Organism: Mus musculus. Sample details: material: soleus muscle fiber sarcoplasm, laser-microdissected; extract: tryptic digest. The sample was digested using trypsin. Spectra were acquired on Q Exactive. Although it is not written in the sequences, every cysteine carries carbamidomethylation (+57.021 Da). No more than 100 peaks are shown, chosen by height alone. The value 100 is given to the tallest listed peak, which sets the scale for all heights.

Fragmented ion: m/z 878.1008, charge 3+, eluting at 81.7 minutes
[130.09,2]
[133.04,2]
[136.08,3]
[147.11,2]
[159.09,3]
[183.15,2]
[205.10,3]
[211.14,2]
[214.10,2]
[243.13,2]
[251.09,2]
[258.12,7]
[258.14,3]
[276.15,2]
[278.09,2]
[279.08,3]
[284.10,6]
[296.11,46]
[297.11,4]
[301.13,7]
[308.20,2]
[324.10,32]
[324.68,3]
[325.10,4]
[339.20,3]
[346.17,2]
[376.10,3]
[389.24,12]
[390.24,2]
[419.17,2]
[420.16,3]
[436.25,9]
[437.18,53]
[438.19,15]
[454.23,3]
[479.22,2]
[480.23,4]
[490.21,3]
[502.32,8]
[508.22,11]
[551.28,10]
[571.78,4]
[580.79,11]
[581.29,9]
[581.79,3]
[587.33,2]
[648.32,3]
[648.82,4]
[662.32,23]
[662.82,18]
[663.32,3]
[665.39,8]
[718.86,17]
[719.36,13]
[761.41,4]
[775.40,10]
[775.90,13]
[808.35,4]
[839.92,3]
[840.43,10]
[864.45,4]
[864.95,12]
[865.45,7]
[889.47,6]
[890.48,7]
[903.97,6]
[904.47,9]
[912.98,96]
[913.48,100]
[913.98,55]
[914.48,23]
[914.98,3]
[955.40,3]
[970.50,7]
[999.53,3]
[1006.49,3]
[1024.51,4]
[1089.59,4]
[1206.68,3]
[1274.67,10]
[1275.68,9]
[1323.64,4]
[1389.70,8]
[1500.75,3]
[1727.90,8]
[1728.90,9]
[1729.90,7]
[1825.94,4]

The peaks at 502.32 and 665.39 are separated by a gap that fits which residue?
The gap equals 163.07 and corresponds to tyrosine (Y), which has a residue mass of 163.06.

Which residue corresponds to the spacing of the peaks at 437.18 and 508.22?
That is a gap of 71.04, so it matches alanine (A) (residue mass 71.04).

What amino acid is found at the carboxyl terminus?
K, that is, lysine.

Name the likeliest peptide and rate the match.
CYLAWNPPLQDGGASISHYIIEK
Assignment confidence: 99%

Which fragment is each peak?
* 913.48 = y17++ iso1
* 912.98 = y17++
* 913.98 = y17++ iso2
* 437.18 = b3
* 296.11 = a2
* 324.10 = b2
* 914.48 = y17++ iso3
* 438.19 = b3 iso1
* 389.24 = y3
* 508.22 = b4
* 1274.67 = y12
* 551.28 = PPLQD internal
* 1275.68 = y12 iso1
* 436.25 = PPLQ internal
* 904.47 = y17-NH3++
* 1728.90 = y16 iso1
* 1389.70 = y13
* 1727.90 = y16
* 665.39 = y5
* 502.32 = y4
* 258.12 = AW internal
* 301.13 = WN internal
* 890.48 = y7 iso1
* 1729.90 = y16 iso2
* 903.97 = y17-H2O++
* 889.47 = y7
* 808.35 = b6
* 480.23 = a4
* 864.45 = y16++
* 325.10 = b2 iso1
* 1089.59 = y9
* 297.11 = a2 iso1
* 159.09 = imm W
* 136.08 = imm Y
* 454.23 = PLQD internal
* 258.14 = y2-H2O
* 490.21 = b4-H2O
* 339.20 = PLQ internal
* 390.24 = y3 iso1
* 308.20 = PPL internal
* 419.17 = b3-H2O
* 243.13 = IE internal
* 276.15 = y2
* 183.15 = PL-CO internal
* 211.14 = PL internal
* 130.09 = y1-NH3
* 147.11 = y1
* 133.04 = a1

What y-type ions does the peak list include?
y1, y2, y3, y4, y5, y7, y9, y12, y13, y16 and y17.

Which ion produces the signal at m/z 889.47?
You are looking at y7 at m/z 889.47, which corresponds to the last 7 residues (SHYIIEK), charge 1+.

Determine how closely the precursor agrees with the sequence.
Calculation gives m/z 878.1003, hence an error of +0.5 ppm.